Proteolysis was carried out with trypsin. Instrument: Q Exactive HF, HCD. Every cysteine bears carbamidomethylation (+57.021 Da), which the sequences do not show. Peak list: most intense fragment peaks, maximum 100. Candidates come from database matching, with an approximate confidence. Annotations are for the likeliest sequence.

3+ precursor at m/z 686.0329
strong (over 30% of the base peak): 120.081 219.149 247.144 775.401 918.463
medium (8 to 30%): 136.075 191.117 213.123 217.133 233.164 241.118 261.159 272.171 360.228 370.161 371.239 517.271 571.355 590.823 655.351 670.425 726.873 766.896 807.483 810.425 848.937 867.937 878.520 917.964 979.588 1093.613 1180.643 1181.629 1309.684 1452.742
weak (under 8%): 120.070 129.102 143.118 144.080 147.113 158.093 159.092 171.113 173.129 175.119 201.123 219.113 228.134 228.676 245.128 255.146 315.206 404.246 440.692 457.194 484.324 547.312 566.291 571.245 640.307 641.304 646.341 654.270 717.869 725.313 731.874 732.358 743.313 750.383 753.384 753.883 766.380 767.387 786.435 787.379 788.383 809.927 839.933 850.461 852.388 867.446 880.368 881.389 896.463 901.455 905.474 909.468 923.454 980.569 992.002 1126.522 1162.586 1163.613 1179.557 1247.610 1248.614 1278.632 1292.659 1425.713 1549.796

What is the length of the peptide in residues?
Its length is 18 residues.

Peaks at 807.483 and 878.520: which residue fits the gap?
The gap equals 71.037 and corresponds to alanine (A), which has a residue mass of 71.037.

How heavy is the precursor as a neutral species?
Subtract 1.00728 from the m/z and multiply the result by 3: 2055.077 Da.

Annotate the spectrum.
247.14 (b2); 775.40 (y14^2+); 120.08 (immonium F); 219.15 (a2); 571.36 (y5); 807.48 (y7); 848.94 (y15^2+); 272.17 (y2); 360.23 (b3); 1180.64 (y11); 670.43 (y6); 1309.68 (y12); 726.87 (y13^2+); 233.16 (internal FI-CO); 213.12 (internal PE(+14.02)-CO); 878.52 (y8); 241.12 (internal PE(+14.02)); 655.35 (y12^2+); 370.16 (internal PE(+14.02)E); 766.90 (y14-NH3^2+); 261.16 (internal FI); 371.24 (y3); 1093.61 (y10); 590.82 (y11^2+); 1452.74 (y13); 217.13 (internal FP-CO); 175.12 (y1); 1549.80 (y14); 484.32 (y4); 255.15 (y2-NH3); 646.34 (y12-H2O^2+); 717.87 (y13-H2O^2+); 245.13 (internal FP); 839.93 (y15-H2O^2+); 404.25 (y7^2+); 201.12 (internal SL); 566.29 (y15^3+); 905.47 (y16^2+); 896.46 (y16-H2O^2+); 457.19 (internal PE(+14.02)ES); 547.31 (y10^2+); 1292.66 (y12-NH3); 158.09 (y1-NH3); 1163.61 (y11-NH3); 173.13 (internal SL-CO)

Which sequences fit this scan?
VFIFPE(+14.02)ESNTAHVSLVPR [fairly high, 90%]